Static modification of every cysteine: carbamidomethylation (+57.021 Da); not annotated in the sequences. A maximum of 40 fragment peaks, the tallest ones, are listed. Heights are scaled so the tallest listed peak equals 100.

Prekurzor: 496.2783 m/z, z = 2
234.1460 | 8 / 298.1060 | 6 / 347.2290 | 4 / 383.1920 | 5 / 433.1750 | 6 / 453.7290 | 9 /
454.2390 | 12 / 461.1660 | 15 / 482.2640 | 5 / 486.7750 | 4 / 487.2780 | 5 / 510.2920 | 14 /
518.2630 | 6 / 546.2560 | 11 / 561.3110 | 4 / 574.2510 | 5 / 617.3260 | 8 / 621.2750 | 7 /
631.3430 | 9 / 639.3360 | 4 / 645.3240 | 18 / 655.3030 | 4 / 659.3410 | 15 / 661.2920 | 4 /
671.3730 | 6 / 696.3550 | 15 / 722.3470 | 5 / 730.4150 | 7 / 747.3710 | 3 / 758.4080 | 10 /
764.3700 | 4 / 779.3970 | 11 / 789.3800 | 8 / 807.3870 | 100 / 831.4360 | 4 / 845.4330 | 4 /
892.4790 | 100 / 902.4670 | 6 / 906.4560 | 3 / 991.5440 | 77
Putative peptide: VLT[-18.0106]GEYISK
How sure: strong, 90%
Modifications: dehydration on T3
Elemental formula: C46H74N10O14
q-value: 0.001
Measured neutral mass: 990.542 Da
Order not shown by the fragments: none
Fragment assignments:
234.1460: y(2)
347.2290: y(3)
383.1920: internal LT[-18.0106]GE
433.1750: internal T[-18.0106]GEY
482.2640: b(5)
510.2920: y(4)
617.3260: a(6)
639.3360: y(5)
645.3240: b(6)
696.3550: y(6)
730.4150: a(7)
758.4080: b(7)
779.3970: y(7)
845.4330: b(8)
892.4790: y(8)
991.5440: prec

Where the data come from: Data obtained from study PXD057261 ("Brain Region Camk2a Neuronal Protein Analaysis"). Sample source (organism): Mus musculus. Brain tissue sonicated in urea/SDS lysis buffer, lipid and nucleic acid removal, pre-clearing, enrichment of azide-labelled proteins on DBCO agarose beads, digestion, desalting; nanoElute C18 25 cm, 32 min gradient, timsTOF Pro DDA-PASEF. Experimental condition: extract: BONCAT-labelled protein enrichment (DBCO beads). The proteins had been digested by trypsin. The spectra were recorded on timsTOF Pro.